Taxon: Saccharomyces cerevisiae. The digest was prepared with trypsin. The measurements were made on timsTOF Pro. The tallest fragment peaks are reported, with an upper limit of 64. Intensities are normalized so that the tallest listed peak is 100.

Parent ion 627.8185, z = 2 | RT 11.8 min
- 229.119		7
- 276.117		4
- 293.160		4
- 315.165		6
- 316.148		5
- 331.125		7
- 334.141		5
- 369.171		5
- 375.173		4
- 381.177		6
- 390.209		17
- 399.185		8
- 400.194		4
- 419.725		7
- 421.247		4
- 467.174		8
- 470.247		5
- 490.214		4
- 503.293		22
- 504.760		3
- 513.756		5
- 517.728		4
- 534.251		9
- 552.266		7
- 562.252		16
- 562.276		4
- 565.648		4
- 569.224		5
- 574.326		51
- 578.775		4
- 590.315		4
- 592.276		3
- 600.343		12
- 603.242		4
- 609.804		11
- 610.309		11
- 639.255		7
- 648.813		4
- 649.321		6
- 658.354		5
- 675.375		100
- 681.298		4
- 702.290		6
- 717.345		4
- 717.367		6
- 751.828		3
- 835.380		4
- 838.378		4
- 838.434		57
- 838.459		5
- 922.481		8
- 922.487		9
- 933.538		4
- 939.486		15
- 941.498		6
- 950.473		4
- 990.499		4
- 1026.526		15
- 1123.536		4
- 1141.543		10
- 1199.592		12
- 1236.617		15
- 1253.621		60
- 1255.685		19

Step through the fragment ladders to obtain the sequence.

Precursor record: m/z 627.8185 | charge 2+ | neutral mass 1253.622 Da.

y ladder (C-terminus first), start = water + proton (19.018):
y(n) 390.209: +371.191 = a stretch of undetermined residues
y(n) 503.293: +113.084 = L/I
y(n) 574.326: +71.033 = A
y(n) 675.375: +101.049 = T
y(n) 838.434: +163.059 = Y
y(n) 939.486: +101.052 = T
y(n) 1026.526: +87.040 = S
y(n) 1141.543: +115.017 = D
Step from the final y ion to the whole peptide (MH+): 113.09 = L/I

The b ions, taken from the N-terminus, build up from a proton (1.007):
b2 229.119: +228.112 = a gap that may be D + L/I, or E + V, or M + P (this step gives no order)
b3 316.148: +87.029 = S
b(n) 681.298: +365.150 = a stretch of undetermined residues

These singly charged ions give only part of the sequence: LDSTYTAL<371.191>. L stands for leucine or isoleucine, which have the same mass.

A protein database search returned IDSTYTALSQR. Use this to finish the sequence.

Gap 371.191 -> SQR (371.192)
Peptide mass: 1253.625 Da (calculated).

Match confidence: almost certain, 99%
Peak labels:
b2	229.119
b3	316.148
y3	390.209
b4-H2O	399.185
y7^2	419.725
int DSTY	467.174
y8^2	470.247
y4	503.293
y9-H2O^2	504.760
y9^2	513.756
b5-H2O	562.252
y10-H2O^2	562.276
y5	574.326
y6-NH3	658.354
y6	675.375
b6	681.298
y7	838.434
y8-NH3	922.481
y8	939.486
y9	1026.526
y10-H2O	1123.536
y10	1141.543